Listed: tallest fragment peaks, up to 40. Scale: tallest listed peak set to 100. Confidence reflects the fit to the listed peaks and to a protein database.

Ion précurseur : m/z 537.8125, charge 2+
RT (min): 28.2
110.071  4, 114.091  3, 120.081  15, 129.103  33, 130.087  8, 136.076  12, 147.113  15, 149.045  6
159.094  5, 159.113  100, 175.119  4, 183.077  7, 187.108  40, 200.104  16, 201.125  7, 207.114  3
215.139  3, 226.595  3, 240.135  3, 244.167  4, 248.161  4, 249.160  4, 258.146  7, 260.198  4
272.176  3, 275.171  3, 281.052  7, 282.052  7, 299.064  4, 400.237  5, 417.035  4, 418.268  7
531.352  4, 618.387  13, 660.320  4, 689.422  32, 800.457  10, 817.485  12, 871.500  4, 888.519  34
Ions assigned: 147.113 = y1, 260.198 = y2, 418.268 = y4, 531.352 = y5, 618.387 = y6, 689.422 = y7, 817.485 = y8, 888.519 = y9, 187.108 = b2, 258.146 = b3, 129.103 = y1-H2O, 130.087 = y1-NH3, 800.457 = y8-NH3, 400.237 = y8-H2O++, 871.500 = y9-NH3, 240.135 = b3-H2O, 159.113 = a2, 200.104 = AQ internal, 201.125 = SL internal
Possible sequences:
1. SVAQASLSALK	99%
Modified residues: none
Elemental formula: C46H83N13O16
Monoisotopic mass: 1073.6081 Da
Explained intensity: 76%
Bonds covered: 8 of 10
Observed mass: 1073.610 Da
Stretches of unproven order: S1-V2, S8-A9

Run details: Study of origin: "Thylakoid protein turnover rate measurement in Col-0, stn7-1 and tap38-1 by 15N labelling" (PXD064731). The biological source of the sample is Arabidopsis thaliana. Sample details: strain: Col-0; genotype: wild type; treatment: 15N metabolic labelling. Proteins were proteolysed with trypsin. The instrument was Orbitrap Exploris 240, and the fragmentation method was HCD.